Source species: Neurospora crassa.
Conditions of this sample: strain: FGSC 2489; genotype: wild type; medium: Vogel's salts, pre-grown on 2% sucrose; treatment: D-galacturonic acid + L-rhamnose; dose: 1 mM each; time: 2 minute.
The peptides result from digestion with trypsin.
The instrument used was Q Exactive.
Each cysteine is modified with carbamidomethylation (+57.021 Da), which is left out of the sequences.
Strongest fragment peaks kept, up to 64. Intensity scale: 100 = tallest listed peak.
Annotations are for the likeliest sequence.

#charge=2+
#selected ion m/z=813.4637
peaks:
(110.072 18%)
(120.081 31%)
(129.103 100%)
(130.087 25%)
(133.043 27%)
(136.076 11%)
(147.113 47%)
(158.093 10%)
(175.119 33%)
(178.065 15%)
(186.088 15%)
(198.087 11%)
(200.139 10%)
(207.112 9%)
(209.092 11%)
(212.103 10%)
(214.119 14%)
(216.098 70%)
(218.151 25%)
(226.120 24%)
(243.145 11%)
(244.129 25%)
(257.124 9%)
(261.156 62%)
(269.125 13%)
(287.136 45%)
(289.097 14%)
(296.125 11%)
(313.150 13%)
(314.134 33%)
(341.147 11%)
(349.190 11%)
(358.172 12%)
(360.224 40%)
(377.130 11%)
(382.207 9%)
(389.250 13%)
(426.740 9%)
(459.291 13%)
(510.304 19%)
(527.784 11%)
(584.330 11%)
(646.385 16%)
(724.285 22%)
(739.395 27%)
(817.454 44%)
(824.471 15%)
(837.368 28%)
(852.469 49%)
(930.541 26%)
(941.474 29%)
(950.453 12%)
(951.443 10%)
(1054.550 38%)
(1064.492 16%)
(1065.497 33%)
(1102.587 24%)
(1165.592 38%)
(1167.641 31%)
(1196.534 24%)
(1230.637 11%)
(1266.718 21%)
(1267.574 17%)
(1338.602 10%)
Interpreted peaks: 147.113 = y1+, 261.156 = y2+, 360.224 = y3+, 459.291 = y4+, 243.145 = b3+, 510.304 = b6+, 739.395 = b8+, 941.474 = b10+, 1054.550 = b11+, 527.784 = b11++, 1167.641 = b12+, 584.330 = b12++, 1266.718 = b13+, 129.103 = y1-H2O+, 130.087 = y1-NH3+, 244.129 = y2-NH3+, 226.120 = b3-NH3+, 212.103 = int. GGP, 269.125 = int. GGPG
Possible sequences:
#1 KGGPGITQSDLLVVNK - confident
Mods: none | Elemental formula: C71H124N20O23 | Precursor mass error: -1.2 ppm | Bonds covered: 9 of 15 | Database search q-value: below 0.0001 | Measured neutral mass: 1624.913 Da | Residues whose order the peaks leave open: K1-G3, P4-I6, T7-Q8, S9-D10